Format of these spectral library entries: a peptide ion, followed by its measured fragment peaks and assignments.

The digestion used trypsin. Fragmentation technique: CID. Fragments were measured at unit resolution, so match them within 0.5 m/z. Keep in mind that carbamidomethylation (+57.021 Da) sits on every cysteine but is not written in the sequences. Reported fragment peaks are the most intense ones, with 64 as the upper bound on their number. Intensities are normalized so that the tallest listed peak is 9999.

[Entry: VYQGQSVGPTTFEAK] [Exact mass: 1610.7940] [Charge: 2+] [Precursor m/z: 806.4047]
m/z	norm. int.	assignment
850.41	9999	y8
788.39	5961
789.23	3305
669.36	3215
762.36	3183	b7
797.36	3178	p-H2O++
793.49	2751	y7
771.17	2724
668.36	2627
675.44	2593	y13++
757.45	2088
851.37	2084	y8 isotope
949.49	2032	y9
1036.54	1927	y10
790.17	1870
655.90	1786
943.38	1714
1221.60	1666	y12
779.50	1584
670.31	1528
744.39	1477	b7-H2O
765.43	1476
699.67	1456
724.09	1399
595.18	1395	y5
745.41	1383
663.28	1357	b6
753.14	1338
770.07	1223
754.42	1194
633.44	1183
727.40	1156
773.54	1071
596.06	1008
785.67	979
666.58	978
559.21	976	b5-NH3
794.53	974	y7 isotope
784.51	958
786.66	927
756.64	893
700.44	884
879.38	876
764.29	829
1222.50	800	y12 isotope
772.09	792
775.32	782	y7-H2O
594.16	776
725.06	763
1015.49	758
763.35	712	b7 isotope
646.27	679	b6-NH3
880.38	666
1037.55	665	y10 isotope
1016.61	652
755.91	649
632.51	638
778.30	605
736.07	605
1165.57	597
925.31	595
1052.58	594
729.48	590
616.22	589
$$$$
Certainty: 0.99

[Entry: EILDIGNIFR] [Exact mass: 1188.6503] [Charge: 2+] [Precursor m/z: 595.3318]
m/z	norm. int.	assignment
606.26	9999	y5
586.48	5566	p-H2O++
357.02	5156
569.21	3579
577.90	3535
354.99	3132
577.10	3127
834.43	3103	y7
566.27	2990	b5-H2O
584.26	2932	b5
560.66	2927
453.15	2837	b4-H2O
607.25	2773	y5 isotope
356.05	2644
947.45	2190	y8
559.93	2043
719.34	2014	y6
322.18	1981	y2
850.44	1974	b8-H2O
585.53	1905
474.30	1598	y8++
538.32	1594
568.29	1490
835.39	1150	y7 isotope
471.19	1130	b4
567.19	1106	b5-H2O isotope
868.37	1053	b8
583.33	1041
579.00	1039
490.95	973
574.48	927
582.57	835
529.00	826
587.37	804
573.34	788
513.08	758
851.42	756
215.08	738	a2
546.56	731
720.38	731	y6 isotope
435.21	717	y3
549.24	706	y4
575.35	687
948.48	685	y8 isotope
358.00	683
576.08	682
550.31	662
564.71	623
508.10	588
608.26	573
589.05	559
773.18	554
539.07	553
268.92	548
1015.55	545	b9
588.14	543
561.70	535
807.21	528
790.58	492
454.15	490
472.22	488	b4 isotope
491.98	476
535.39	464
553.53	462
$$$$
Certainty: 0.99